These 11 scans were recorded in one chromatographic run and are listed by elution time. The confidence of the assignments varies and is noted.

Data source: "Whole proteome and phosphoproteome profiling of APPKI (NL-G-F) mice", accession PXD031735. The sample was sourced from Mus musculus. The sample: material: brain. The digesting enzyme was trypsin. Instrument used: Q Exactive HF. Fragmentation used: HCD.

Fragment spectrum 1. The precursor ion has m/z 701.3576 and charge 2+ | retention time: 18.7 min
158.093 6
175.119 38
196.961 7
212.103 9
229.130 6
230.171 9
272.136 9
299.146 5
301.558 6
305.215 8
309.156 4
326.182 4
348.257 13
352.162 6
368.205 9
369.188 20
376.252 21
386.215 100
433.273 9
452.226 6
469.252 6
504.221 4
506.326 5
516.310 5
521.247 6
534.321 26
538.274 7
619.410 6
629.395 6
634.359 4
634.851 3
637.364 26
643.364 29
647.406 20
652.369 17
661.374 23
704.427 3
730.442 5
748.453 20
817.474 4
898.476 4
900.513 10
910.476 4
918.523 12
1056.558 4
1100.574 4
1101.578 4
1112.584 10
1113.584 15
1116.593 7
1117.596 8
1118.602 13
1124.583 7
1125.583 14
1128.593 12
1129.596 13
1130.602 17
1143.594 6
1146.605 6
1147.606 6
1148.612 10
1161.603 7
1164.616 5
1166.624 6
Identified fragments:
m/z 158.093: y1-NH3
m/z 175.119: y1
m/z 212.103: internal PN
m/z 272.136: y2-NH3
m/z 305.215: tag ion
m/z 348.257: a1
m/z 368.205: y3-H2O
m/z 369.188: y3-NH3
m/z 376.252: b1
m/z 386.215: y3
m/z 433.273: b2
m/z 469.252: y4-H3PO4
m/z 506.326: a3
m/z 516.310: b3-H2O
m/z 534.321: b3
m/z 619.410: a4
m/z 629.395: b4-H2O
m/z 647.406: b4
m/z 652.369: p-H3PO4++
m/z 730.442: b5-H2O
m/z 748.453: b5
m/z 817.474: b6-H2O
m/z 918.523: b7-H3PO4
Ranked matches: {"[TMTpro]-AGTITST[Phospho]PNR": 0.98}
Bonds covered: 7 of 9
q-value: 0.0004
Protein's organism: Mus musculus
Order not fixed by the main ion series: S6-T7, P8-N9

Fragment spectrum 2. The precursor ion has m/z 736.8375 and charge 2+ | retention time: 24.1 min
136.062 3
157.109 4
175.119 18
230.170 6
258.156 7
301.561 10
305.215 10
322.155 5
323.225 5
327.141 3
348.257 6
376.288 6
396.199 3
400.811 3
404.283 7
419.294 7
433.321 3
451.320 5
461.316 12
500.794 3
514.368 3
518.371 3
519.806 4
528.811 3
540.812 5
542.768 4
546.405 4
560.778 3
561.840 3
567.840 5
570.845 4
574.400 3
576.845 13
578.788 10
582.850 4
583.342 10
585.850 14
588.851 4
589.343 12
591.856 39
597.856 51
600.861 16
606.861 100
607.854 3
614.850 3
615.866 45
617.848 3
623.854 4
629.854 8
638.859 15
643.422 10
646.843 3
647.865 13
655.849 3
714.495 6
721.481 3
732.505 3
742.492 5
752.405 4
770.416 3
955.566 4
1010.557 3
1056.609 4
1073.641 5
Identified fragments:
m/z 157.109: y1-H2O
m/z 175.119: y1
m/z 258.156: y2-CH4SO
m/z 305.215: tag ion
m/z 322.155: y2
m/z 433.321: a1
m/z 461.316: b1
m/z 546.405: a2
m/z 574.400: b2
m/z 643.422: b3-H3PO4
m/z 742.492: b4-H3PO4
Ranked matches: {"[TMTpro]-RLS[Phospho]VGSS[Phospho]M[Oxidation]R": 0.45, "[TMTpro]-RLS[Phospho]VGS[Phospho]SM[Oxidation]R": 0.40}
Protein's organism: Mus musculus

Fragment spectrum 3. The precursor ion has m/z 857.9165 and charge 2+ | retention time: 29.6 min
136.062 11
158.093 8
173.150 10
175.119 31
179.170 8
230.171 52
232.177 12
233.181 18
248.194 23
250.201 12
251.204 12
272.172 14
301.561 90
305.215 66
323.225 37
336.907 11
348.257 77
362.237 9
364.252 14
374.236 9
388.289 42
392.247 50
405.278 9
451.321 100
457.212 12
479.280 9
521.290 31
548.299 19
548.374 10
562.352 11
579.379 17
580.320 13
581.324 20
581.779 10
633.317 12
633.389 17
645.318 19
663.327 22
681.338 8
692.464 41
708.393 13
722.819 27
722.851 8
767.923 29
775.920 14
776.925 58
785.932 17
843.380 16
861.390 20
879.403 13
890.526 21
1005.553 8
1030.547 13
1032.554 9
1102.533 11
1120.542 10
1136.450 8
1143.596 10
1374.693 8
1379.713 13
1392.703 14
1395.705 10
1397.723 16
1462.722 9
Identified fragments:
m/z 305.215: tag ion
m/z 364.252: a1
m/z 392.247: b1
m/z 451.321: y1
m/z 479.280: b2
m/z 548.299: b3-H3PO4
m/z 562.352: y2-NH3
m/z 579.379: y2
m/z 663.327: b4-H3PO4
m/z 692.464: y3
m/z 890.526: y5-CH4SO
m/z 1005.553: y6-CH4SO
m/z 1136.450: b7
Ranked matches: {"[TMTpro]-SSS[Phospho]DM[Oxidation]DLQK[TMTpro]": 0.98}
Bonds covered: 5 of 8
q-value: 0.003
Protein's organism: Mus musculus
Order not fixed by the main ion series: S3-D6

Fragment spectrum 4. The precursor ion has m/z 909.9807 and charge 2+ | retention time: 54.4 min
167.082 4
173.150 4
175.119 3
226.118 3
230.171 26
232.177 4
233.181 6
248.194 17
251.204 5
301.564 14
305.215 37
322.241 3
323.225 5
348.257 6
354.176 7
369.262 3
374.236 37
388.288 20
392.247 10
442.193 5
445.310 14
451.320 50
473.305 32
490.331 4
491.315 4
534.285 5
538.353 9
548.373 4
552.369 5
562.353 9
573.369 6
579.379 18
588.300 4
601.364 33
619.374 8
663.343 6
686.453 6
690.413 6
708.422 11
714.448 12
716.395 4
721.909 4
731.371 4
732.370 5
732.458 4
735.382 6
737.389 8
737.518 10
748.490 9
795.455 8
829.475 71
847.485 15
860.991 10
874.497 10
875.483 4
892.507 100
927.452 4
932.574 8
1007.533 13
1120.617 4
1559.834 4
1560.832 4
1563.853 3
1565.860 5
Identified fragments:
m/z 305.215: tag ion
m/z 442.193: internal PSEQ
m/z 451.320: y1
m/z 473.305: b2-H3PO4
m/z 562.353: y2-NH3
m/z 579.379: y2
m/z 601.364: b3-H3PO4
m/z 690.413: y3-H2O
m/z 708.422: y3
m/z 714.448: b4-H3PO4
m/z 795.455: y4
m/z 829.475: b5-H3PO4
m/z 860.991: p-H3PO4++
m/z 874.497: y5-H2O
m/z 875.483: y5-NH3
m/z 892.507: y5
m/z 927.452: b5
m/z 1007.533: y6
m/z 1120.617: y7
Ranked matches: {"[TMTpro]-S[Phospho]VQIDPSEQK[TMTpro]": 0.99}
Bonds covered: 7 of 9
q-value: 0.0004
Protein's organism: Mus musculus
Order not fixed by the main ion series: S1-Q3

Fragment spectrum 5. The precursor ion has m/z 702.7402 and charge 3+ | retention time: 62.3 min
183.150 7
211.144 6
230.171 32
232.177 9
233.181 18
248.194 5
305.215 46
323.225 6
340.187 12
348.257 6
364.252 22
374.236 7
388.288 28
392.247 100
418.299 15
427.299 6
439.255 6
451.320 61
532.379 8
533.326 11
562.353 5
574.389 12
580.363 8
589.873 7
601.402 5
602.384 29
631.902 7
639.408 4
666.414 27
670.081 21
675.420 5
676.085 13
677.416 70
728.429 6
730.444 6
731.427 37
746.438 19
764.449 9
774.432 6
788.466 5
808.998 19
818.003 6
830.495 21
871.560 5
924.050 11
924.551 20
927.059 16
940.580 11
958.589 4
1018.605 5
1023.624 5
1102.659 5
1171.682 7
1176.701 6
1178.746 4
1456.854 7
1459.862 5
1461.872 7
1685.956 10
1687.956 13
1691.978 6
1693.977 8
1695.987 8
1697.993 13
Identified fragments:
m/z 183.150: internal PI-CO
m/z 211.144: internal PI
m/z 305.215: tag ion
m/z 340.187: internal PIE
m/z 364.252: a1
m/z 392.247: b1
m/z 439.255: internal PIEV
m/z 451.320: y1
m/z 532.379: internal VK[TMTpro]
m/z 562.353: y2-H2O
m/z 574.389: a3
m/z 580.363: y2
m/z 589.873: y5-H3PO4++
m/z 602.384: b3
m/z 631.902: b6++
m/z 639.408: y6-H3PO4++
m/z 666.414: b7-H3PO4++
m/z 670.081: p-H3PO4+++
m/z 677.416: y3
m/z 731.427: b4
m/z 746.438: y4-H3PO4
m/z 808.998: y9-H3PO4++
m/z 830.495: b5
m/z 871.560: internal PIEVK[TMTpro]
m/z 1178.746: y5-H3PO4
Ranked matches: {"[TMTpro]-SPIEVK[TMTpro]S[Phospho]PEK[TMTpro]": 0.99}
Bonds covered: 8 of 9
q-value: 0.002
Protein's organism: Mus musculus
Order not fixed by the main ion series: P2-I3

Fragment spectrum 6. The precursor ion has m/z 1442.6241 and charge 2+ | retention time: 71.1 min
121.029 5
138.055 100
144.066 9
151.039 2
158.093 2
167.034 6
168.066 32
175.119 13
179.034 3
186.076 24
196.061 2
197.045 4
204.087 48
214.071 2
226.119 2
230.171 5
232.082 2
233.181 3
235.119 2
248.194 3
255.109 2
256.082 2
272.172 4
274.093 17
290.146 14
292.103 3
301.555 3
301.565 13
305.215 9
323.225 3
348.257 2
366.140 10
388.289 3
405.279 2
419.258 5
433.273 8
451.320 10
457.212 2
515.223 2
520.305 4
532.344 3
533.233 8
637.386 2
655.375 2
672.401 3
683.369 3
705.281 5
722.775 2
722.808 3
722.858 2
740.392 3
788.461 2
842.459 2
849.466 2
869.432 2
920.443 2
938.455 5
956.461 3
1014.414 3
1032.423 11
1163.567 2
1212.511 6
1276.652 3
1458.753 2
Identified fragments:
m/z 158.093: y1-NH3
m/z 175.119: y1
m/z 290.146: y2
m/z 305.215: tag ion
m/z 405.279: a1
m/z 433.273: b1
m/z 515.223: y4-H2O
m/z 520.305: b2
m/z 533.233: y4
m/z 655.375: a3
m/z 683.369: b3
m/z 705.281: y6
m/z 740.392: b4
m/z 869.432: b5
m/z 938.455: b6-H2O
m/z 956.461: b6
m/z 1014.414: y9-H2O
m/z 1032.423: y9
m/z 1163.567: b8-H2O
m/z 1212.511: y11-H3PO4
m/z 1276.652: b9-H2O
Ranked matches: {"[TMTpro]-QSYGESPQLLS[Phospho]PT[Phospho]PTEGDQDDR": 0.60, "[TMTpro]-QSYGES[Phospho]PQLLSPT[Phospho]PTEGDQDDR": 0.30, "[TMTpro]-QSYGES[Phospho]PQLLS[Phospho]PTPTEGDQDDR": 0.10}

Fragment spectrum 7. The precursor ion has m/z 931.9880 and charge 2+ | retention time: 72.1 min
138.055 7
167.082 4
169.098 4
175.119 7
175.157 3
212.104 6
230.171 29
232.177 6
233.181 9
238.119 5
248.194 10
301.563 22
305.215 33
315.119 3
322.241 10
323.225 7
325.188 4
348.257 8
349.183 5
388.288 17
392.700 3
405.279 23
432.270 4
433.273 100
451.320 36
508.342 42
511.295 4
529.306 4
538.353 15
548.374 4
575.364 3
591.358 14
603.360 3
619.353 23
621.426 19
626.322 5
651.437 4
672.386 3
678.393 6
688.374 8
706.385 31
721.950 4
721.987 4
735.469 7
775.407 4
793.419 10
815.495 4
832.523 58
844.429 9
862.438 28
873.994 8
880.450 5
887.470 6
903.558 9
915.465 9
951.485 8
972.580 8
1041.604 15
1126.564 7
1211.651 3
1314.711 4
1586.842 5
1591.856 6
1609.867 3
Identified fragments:
m/z 169.098: internal AP
m/z 212.104: internal PN
m/z 305.215: tag ion
m/z 325.188: internal PNL
m/z 405.279: a1
m/z 433.273: b1
m/z 451.320: y1
m/z 508.342: y2
m/z 591.358: a2
m/z 619.353: b2
m/z 621.426: y3
m/z 678.393: a3
m/z 688.374: b3-H2O
m/z 706.385: b3
m/z 735.469: y4
m/z 775.407: b4-H2O
m/z 793.419: b4
m/z 815.495: y5-NH3
m/z 832.523: y5
m/z 862.438: b5-H3PO4
m/z 903.558: y6
m/z 972.580: y7-H3PO4
Ranked matches: {"[TMTpro]-QWSSS[Phospho]APNLGK[TMTpro]": 0.98}
Bonds covered: 10 of 10
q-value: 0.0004
Order not fixed by the main ion series: none

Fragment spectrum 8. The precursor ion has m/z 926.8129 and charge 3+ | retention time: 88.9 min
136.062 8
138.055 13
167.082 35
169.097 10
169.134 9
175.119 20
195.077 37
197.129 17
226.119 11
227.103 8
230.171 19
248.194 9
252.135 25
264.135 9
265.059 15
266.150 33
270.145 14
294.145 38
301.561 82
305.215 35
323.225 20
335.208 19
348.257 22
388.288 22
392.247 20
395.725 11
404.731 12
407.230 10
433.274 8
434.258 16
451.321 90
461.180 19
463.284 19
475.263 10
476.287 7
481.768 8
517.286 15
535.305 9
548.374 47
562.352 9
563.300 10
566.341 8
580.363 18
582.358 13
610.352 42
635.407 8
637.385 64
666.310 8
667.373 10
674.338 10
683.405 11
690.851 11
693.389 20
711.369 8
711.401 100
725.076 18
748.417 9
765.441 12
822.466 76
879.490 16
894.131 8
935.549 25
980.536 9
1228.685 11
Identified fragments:
m/z 252.135: internal TPA-H2O
m/z 270.145: internal TPA
m/z 305.215: tag ion
m/z 392.247: b1
m/z 451.321: y1
m/z 463.284: b2
m/z 562.352: y2-H2O
m/z 566.341: y8++
m/z 580.363: y2
m/z 582.358: a3
m/z 610.352: b3
m/z 637.385: y3
m/z 683.405: a4
m/z 693.389: b4-H2O
m/z 711.401: b4
m/z 748.417: y4-NH3
m/z 765.441: y4
m/z 822.466: y5
m/z 879.490: b6
m/z 935.549: y6
Ranked matches: {"[TMTpro]-SAFTPAT[Phospho]ATGSSPSPVLGQGEK[TMTpro]": 0.60, "[TMTpro]-SAFTPATATGSS[Phospho]PSPVLGQGEK[TMTpro]": 0.15, "[TMTpro]-SAFTPATATGSSPS[Phospho]PVLGQGEK[TMTpro]": 0.15, "[TMTpro]-SAFTPATAT[Phospho]GSSPSPVLGQGEK[TMTpro]": 0.05}
Protein's organism: Mus musculus

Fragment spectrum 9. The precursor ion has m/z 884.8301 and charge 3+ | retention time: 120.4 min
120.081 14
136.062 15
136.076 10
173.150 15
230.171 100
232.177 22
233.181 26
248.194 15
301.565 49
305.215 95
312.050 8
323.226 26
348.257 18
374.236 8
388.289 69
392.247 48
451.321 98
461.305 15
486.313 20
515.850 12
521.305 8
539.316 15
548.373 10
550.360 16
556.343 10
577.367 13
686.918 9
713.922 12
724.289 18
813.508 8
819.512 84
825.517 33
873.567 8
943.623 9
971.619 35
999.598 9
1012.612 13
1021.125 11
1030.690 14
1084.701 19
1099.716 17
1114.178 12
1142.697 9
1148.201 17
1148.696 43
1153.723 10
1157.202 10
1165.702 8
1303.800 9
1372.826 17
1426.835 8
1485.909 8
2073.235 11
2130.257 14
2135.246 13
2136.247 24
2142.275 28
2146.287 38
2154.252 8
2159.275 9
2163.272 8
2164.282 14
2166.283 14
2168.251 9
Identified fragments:
m/z 120.081: imm(F)
m/z 305.215: tag ion
m/z 392.247: b1
m/z 451.321: y1
m/z 486.313: b3++
m/z 515.850: y3++
m/z 521.305: b2-H2O
m/z 539.316: b2
m/z 550.360: y4-H3PO4++
m/z 577.367: b5-H3PO4++
m/z 943.623: a3
m/z 971.619: b3
m/z 1030.690: y3
m/z 1084.701: b4
m/z 1099.716: y4-H3PO4
m/z 1153.723: b5-H3PO4
m/z 1303.800: y6-H3PO4
m/z 2163.272: y10-H3PO4
m/z 2164.282: y10-H3PO4 isotope
Ranked matches: {"[TMTpro]-SFK[TMTpro]LS[Phospho]GFS[Phospho]FK[TMTpro]K[TMTpro]": 0.99}
Bonds covered: 6 of 10
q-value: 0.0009
Protein's organism: Mus musculus
Order not fixed by the main ion series: S5-S8, F9-K10

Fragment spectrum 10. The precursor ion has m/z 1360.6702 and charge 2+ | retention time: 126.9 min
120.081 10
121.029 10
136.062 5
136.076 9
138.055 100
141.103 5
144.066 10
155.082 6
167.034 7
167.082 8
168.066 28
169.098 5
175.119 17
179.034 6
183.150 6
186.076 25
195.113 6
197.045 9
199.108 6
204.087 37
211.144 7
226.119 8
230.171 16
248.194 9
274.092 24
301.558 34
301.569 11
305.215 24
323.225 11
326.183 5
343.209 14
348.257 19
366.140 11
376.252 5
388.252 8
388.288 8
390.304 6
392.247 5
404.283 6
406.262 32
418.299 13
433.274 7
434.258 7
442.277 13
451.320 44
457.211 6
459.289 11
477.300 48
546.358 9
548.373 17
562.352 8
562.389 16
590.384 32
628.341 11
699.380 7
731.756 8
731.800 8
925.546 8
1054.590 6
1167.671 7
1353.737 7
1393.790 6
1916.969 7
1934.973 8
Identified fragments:
m/z 175.119: y1
m/z 305.215: tag ion
m/z 326.183: y3-NH3
m/z 343.209: y3
m/z 406.262: b1
m/z 442.277: y4
m/z 459.289: b2-H2O
m/z 477.300: b2
m/z 562.389: a3
m/z 590.384: b3
m/z 628.341: y6
m/z 699.380: y7
m/z 925.546: y9
m/z 1054.590: y10
m/z 1167.671: y11
m/z 1353.737: y13
Ranked matches: {"[TMTpro]-TALPT[Phospho]S[Phospho]GSSTGELELLAGEVPAR": 0.15, "[TMTpro]-TALPT[Phospho]SGS[Phospho]STGELELLAGEVPAR": 0.15, "[TMTpro]-TALPT[Phospho]SGSS[Phospho]TGELELLAGEVPAR": 0.10, "[TMTpro]-TALPTS[Phospho]GS[Phospho]STGELELLAGEVPAR": 0.10}

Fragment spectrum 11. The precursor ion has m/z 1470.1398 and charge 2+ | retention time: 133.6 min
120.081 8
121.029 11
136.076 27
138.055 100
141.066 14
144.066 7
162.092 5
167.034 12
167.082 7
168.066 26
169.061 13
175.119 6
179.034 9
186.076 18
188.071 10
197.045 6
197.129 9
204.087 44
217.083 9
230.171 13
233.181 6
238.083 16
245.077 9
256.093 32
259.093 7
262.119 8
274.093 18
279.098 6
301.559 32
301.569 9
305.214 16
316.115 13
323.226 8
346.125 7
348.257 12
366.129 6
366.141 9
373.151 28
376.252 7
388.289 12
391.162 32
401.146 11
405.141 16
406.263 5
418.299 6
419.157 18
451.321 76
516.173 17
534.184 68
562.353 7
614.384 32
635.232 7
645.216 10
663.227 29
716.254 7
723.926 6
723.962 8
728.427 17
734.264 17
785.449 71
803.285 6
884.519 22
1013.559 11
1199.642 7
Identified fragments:
m/z 120.081: imm(F)
m/z 136.076: imm(Y)
m/z 169.061: b2-H3PO4
m/z 256.093: b3-H3PO4
m/z 305.214: tag ion
m/z 316.115: internal DEA
m/z 346.125: internal SEE
m/z 366.129: internal SYD
m/z 419.157: b4-H3PO4
m/z 451.321: y1
m/z 534.184: b5-H3PO4
m/z 614.384: y2
m/z 663.227: b6-H3PO4
m/z 728.427: y3
m/z 734.264: b7-H3PO4
m/z 785.449: y4
m/z 884.519: y5
m/z 1013.559: y6
m/z 1199.642: y7
Ranked matches: {"[Acetyl]-S[Phospho]GSYDEASEEITDSFWEVGNYK[TMTpro]": 0.70, "[Acetyl]-SGS[Phospho]YDEASEEITDSFWEVGNYK[TMTpro]": 0.20}
Protein's organism: Mus musculus